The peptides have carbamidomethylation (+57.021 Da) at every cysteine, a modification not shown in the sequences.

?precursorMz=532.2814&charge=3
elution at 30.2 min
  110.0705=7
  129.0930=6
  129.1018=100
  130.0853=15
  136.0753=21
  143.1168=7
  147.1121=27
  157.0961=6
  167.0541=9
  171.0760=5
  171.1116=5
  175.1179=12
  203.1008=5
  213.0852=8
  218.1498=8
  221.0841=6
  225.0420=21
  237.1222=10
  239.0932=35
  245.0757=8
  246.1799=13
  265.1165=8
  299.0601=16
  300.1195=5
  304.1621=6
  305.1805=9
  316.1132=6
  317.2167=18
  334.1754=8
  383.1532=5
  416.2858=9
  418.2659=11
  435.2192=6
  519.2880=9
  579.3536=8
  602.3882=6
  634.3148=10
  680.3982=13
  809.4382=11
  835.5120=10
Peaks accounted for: [(147.11, "y1 +K"), (246.18, "y2 +V"), (317.22, "y3 +A"), (416.29, "y4 +V"), (579.35, "y5 +Y"), (680.40, "y6 +T"), (809.44, "y7 +E"), (157.10, "b2 +GV"), (130.09, "y1-NH3"), (334.18, "b7-H2O^2"), (129.10, "a2"), (143.12, "int VA-CO"), (171.11, "int VA"), (203.10, "int TT"), (213.09, "int PD"), (237.12, "int TY-CO"), (265.12, "int TY"), (300.12, "int PDS"), (435.22, "int TYVA"), (136.08, "immonium Y")]
Best hit: GVKPDSTTETYVAVK
Assignment confidence: 99%
Modifications: none; Formula: C70H115N17O25; Calculated mass: 1593.8250 Da; Backbone bonds with an ion: 8 of 14; Order taken from the database: G1-V2, K3-T8

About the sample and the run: Organism: Nitrospira moscoviensis. The sample: run type: fraction series; strain: M-1; genome: NZ_CP011801.1; material: cells; medium: NOB mineral salts medium with nitrite; setting: membrane bioreactor, steady state; extract: soluble protein fraction, high pH reversed-phase fractionated; fraction: high pH fraction 8. The digesting enzyme was trypsin. The mass spectrometer used for acquisition was Q Exactive.